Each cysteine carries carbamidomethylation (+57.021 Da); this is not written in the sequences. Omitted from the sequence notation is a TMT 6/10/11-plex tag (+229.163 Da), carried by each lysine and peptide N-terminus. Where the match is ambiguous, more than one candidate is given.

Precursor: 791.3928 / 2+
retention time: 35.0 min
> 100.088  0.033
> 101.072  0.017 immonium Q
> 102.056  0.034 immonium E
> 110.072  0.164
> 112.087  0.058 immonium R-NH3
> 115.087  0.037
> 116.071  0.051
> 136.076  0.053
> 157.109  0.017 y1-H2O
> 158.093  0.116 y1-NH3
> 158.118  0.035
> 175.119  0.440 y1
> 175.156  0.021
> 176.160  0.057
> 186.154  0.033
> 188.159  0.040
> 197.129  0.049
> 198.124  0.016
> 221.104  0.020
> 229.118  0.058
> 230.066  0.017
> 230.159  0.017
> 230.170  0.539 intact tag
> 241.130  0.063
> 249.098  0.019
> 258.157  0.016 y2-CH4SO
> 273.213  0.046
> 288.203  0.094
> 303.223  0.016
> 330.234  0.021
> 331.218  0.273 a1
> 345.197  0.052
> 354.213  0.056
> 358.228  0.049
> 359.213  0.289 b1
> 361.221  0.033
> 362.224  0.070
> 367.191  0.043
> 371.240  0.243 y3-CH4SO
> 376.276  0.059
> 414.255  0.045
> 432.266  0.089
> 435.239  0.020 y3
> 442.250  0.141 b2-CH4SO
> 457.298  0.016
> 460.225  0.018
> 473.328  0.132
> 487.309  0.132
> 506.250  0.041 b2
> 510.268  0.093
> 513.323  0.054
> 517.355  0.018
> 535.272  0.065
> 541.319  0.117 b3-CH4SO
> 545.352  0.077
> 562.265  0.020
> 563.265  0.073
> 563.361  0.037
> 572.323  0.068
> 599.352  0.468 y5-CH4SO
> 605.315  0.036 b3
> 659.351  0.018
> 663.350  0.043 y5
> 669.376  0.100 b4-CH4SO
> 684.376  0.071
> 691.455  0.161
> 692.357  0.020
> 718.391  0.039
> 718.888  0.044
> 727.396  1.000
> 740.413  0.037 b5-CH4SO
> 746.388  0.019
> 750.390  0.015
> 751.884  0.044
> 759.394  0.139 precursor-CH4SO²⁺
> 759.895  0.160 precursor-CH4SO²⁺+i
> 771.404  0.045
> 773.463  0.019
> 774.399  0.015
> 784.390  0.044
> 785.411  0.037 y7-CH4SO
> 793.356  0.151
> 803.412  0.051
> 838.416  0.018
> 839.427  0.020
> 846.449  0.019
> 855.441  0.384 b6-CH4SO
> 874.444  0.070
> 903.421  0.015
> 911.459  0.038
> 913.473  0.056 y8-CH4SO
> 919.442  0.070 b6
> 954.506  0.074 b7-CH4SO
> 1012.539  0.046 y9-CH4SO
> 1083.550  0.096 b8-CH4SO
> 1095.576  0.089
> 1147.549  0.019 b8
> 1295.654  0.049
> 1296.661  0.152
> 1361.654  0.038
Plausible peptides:
- EM[Oxidation]VQADVELM[Oxidation]R (0.95)
Mods: oxidation on M2 and oxidation on M10
Calculated mass: 1580.7741 Da
Matched intensity: 48%
Neutral mass: 1580.771 Da

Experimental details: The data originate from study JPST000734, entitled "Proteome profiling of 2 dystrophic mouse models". Sample origin: Mus musculus. The sample: strain: C57BL/6 background; material: tibialis anterior muscle; health: mixed: healthy and Duchenne muscular dystrophy models; time: 16 weeks of age; multiplexed genotypes: wild type, mdx, mdx52 (3 mice each); fraction: IEF fraction 21. The peptides come from proteins digested with trypsin. MS2 spectra: HCD, acquired on Q Exactive.